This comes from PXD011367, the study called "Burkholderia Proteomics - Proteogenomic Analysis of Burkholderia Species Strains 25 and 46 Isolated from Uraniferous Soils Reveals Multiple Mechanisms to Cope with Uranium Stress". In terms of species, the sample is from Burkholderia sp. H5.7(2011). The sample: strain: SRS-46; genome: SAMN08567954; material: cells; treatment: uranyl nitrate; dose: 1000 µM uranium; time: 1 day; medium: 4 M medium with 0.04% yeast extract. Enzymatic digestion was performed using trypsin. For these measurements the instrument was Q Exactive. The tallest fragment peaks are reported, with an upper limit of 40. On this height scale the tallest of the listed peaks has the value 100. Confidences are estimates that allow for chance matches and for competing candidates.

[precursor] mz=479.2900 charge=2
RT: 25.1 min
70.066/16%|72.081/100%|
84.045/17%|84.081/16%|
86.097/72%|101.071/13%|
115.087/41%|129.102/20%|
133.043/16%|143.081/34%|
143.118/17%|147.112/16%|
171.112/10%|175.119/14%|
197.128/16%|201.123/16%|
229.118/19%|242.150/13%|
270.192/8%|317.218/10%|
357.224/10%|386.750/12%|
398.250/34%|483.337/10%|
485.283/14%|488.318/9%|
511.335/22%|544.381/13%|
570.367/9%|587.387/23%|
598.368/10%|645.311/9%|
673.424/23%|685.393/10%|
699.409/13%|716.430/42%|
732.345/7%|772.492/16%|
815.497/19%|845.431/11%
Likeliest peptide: AAVEVK(+43.01)AVK (strong)
Modifications: carbamylation on K6; Formula: C42H76N12O13; Monoisotopic mass: 956.5655 Da; Share of listed intensity explained: 54%; Bonds covered: 6 of 8; Measured neutral mass: 956.565 Da
What each peak is:
y1 147.112
y3 317.218
y4 488.318
y5 587.387
y6 716.430
y7 815.497
b2 143.081
b3 242.150
y1-H2O 129.102
y6-NH3 699.409
a2 115.087
internal AV-CO 143.118
internal AV 171.112
internal VE-CO 201.123
internal VE 229.118
Imm-V 72.081
Imm-E-H2O 84.045
Imm-K-NH3 84.081